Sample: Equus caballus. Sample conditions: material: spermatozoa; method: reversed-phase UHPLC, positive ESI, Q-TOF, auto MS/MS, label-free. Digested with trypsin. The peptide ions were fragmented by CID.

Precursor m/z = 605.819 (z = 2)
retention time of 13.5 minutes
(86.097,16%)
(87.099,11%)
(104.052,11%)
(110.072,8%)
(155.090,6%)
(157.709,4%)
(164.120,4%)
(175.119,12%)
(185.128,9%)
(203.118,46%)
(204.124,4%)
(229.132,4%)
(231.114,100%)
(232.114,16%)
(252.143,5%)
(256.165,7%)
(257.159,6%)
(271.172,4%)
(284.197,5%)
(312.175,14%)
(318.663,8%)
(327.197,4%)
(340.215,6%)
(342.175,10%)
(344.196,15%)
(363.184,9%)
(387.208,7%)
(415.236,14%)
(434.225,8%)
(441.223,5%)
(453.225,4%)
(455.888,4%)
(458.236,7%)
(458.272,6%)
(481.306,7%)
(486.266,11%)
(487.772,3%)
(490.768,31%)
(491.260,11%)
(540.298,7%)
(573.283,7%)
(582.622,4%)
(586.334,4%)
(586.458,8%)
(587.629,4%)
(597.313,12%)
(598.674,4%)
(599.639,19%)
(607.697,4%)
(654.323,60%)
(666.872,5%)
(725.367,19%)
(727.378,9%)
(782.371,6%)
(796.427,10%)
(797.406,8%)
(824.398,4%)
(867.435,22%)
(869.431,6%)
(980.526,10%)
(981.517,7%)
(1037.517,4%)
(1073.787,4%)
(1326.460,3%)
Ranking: {"MVLNKPEDHK": "likely, 80%"}
Interpreted peaks:
- 867.435: y7+
- 434.225: y7++
- 980.526: y8+
- 490.768: y8++
- 540.298: y9++
- 231.114: b2+
- 344.196: b3+
- 458.236: b4+
- 586.334: b5+
- 441.223: b4-NH3+
- 203.118: a2+
- 597.313: prec-NH3++
- 86.097: Imm-L/I
- 104.052: Imm-M
- 110.072: Imm-H